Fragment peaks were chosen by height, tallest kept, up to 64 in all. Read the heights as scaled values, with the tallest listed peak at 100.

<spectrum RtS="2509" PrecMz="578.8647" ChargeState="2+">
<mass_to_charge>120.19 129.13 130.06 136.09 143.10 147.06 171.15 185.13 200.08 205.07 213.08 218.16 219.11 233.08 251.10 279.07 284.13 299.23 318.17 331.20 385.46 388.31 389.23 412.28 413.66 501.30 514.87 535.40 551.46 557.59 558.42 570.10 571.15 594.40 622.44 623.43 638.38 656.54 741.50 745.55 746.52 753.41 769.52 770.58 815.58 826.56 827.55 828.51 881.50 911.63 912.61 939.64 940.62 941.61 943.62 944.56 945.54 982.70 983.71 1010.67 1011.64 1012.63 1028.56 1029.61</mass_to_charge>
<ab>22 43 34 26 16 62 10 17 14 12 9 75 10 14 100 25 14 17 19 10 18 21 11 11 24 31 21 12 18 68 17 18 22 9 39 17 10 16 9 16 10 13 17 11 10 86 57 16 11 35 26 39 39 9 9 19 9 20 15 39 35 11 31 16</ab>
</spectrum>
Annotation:
y1 147.06
y2 218.16
y3 331.20
y4 388.31
y5 535.40
y7 745.55
b1 143.10
b2 299.23
b3 412.28
b5 622.44
b6 769.52
b6++ 385.46
b7 826.56
b8 939.64
b9 1010.67
y1-H2O 129.13
a6 741.50
a9 982.70
prec-H2O++ 570.10
Imm-F 120.19
b5 isotope 623.43
y7 isotope 746.52
b6 isotope 770.58
b7 isotope 827.55
Best candidate: (carb)-VRLPLFGLAK
Posterior probability: 60%
Next best: something else 40%

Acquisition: In terms of species, the sample is from Mus musculus. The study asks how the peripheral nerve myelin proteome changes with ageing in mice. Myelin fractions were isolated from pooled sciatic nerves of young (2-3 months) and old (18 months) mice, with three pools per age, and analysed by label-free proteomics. Sample details: strain: C57BL/6J; material: sciatic nerve myelin fraction (pooled nerves); extract: myelin isolated by sucrose gradient ultracentrifugation. Peptides were generated by digestion with trypsin. Instrument: Orbitrap Fusion Lumos (fragmentation by HCD). Fragment masses are of low resolution, good to about 0.5 m/z.